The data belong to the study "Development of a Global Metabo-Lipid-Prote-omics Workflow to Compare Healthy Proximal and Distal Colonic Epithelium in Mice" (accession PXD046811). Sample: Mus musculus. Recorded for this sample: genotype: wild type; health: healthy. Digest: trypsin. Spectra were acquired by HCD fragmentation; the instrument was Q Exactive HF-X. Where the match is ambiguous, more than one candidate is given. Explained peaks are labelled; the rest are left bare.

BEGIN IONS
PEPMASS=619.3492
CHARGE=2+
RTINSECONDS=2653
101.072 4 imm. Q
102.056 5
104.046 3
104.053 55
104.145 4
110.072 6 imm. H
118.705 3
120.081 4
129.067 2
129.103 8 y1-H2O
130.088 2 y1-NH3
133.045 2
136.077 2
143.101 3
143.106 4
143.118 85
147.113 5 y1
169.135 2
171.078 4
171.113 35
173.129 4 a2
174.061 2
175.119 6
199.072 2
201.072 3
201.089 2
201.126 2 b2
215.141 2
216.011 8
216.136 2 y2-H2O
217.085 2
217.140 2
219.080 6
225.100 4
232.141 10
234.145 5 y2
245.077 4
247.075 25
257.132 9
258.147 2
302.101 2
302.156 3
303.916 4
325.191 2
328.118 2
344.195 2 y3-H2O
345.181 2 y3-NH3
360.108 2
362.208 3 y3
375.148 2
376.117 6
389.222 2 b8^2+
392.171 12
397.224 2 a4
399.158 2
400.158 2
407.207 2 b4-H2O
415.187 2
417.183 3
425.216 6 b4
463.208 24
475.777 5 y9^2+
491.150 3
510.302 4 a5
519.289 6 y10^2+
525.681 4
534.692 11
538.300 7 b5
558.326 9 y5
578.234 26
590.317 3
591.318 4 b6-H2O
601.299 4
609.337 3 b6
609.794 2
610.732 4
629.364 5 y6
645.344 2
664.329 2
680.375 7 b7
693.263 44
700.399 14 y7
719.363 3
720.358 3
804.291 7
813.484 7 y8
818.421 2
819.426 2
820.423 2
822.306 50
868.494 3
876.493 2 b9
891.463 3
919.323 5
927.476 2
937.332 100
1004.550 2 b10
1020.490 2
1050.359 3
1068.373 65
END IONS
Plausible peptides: {"SLSHLAAPVQSK": "90%"}
Molecular formula: C54H92N16O17 | Calculated monoisotopic mass: 1236.6826 Da | Precursor mass error: +1.0 ppm | Backbone bonds with an ion: 10 of 11 | Observed mass: 1236.684 Da | Residues the ladder does not order: S1-L2
Another precursor seems to contribute: GIMDEDDAC[Carbamidomethyl]GR (2+, m/z 619.74): b2 at 171.11; y1 at 175.12; y2 at 232.14; b3 at 302.16; y3 at 392.17; b4 at 417.18; y4 at 463.21; y5 at 578.23; y6 at 693.26; y7 at 822.31; y8 at 937.33; y9 at 1068.37